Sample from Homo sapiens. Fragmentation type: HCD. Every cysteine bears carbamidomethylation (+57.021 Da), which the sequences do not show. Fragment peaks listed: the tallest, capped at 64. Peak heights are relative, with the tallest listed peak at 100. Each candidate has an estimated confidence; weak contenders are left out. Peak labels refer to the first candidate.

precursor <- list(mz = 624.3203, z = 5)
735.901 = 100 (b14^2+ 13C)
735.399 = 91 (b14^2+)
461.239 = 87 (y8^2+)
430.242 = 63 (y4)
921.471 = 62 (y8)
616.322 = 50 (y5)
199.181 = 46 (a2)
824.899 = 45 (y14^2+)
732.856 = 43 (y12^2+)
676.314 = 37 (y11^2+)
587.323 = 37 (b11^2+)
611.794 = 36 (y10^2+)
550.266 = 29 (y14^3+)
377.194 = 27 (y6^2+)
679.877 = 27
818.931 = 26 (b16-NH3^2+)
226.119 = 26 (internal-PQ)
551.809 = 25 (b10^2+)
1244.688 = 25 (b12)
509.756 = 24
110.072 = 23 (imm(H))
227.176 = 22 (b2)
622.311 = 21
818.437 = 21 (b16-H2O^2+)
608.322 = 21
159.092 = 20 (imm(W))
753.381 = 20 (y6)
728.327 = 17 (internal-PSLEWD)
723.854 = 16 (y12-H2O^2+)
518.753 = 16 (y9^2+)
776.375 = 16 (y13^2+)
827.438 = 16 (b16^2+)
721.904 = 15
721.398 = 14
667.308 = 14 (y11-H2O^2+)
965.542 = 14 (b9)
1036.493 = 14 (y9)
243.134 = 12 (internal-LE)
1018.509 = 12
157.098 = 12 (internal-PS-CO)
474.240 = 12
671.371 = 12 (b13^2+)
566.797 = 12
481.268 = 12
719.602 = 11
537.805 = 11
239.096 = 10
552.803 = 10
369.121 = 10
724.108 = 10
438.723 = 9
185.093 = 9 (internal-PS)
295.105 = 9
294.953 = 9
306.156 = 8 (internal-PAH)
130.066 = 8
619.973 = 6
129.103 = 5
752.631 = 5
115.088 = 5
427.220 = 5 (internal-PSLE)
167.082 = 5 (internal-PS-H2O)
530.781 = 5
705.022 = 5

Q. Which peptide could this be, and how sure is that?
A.
#1 LLLDRPEGAHAAPQPSLEWDPAHWPTGR: 99%

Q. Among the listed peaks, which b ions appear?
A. b2, b9, b10, b11, b12, b13, b14 and b16.

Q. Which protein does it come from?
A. Dapper homolog 2 (DACT2, Q5SW24), residues 516 to 543.

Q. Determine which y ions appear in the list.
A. y4, y5, y6, y8, y9, y10, y11, y12, y13 and y14.

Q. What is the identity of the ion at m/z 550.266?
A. The ion observed at m/z 550.266 is y14^3+. It represents the last 14 residues (PSLEWDPAHWPTGR), charge 3+.